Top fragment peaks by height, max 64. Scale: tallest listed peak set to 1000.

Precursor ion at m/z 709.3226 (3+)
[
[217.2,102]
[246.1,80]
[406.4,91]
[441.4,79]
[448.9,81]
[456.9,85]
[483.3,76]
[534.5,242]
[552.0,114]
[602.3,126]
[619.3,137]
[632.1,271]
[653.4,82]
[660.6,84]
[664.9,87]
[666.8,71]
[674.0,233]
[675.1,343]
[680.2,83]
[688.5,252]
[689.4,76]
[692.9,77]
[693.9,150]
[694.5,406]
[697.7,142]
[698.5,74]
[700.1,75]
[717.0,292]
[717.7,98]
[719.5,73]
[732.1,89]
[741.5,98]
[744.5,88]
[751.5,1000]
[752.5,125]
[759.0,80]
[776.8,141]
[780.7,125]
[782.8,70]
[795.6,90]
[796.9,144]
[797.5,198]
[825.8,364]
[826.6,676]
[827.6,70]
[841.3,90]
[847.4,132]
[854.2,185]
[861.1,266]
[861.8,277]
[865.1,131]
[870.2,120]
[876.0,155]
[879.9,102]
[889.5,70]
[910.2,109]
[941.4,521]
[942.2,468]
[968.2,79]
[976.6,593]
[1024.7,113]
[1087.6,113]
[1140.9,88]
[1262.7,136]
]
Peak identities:
217.2: a2
246.1: y2
406.4: y3
534.5: y5
552.0: b10^2
619.3: y11^2
632.1: b11^2
688.5: b12^2
694.5: y6
717.0: b13^2
719.5: y13^2
751.5: y7
752.5: y7 M+1
796.9: b14^2
825.8: b15^2
826.6: y15^2
847.4: y8-NH3
861.1: b16^2
876.0: y16^2
889.5: b8
976.6: b18^2
1024.7: y9
1262.7: b11
Rank 1: MIMVVDEAGRC[Carbamidomethyl]IGC[Carbamidomethyl]GAC[Carbamidomethyl]AR, confident
Formula: C83H144N28O27S5 | Monoisotopic mass: 2124.9359 Da | Mass error: +4.7 ppm | Intensity explained: 52% | Cleavages seen: 13 of 18 | Observed mass: 2124.946 Da | Residues the ladder does not order: M1-M3, V5-D6, E7-A8, G9-R10

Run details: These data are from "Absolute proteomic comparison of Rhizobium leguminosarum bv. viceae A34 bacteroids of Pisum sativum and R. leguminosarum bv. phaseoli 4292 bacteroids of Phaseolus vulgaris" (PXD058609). Recorded for this sample: material: root nodule bacteroids. Digested with trypsin. Which instrument and fragmentation? LTQ Orbitrap and CID. Fragment tolerance: 0.5 m/z.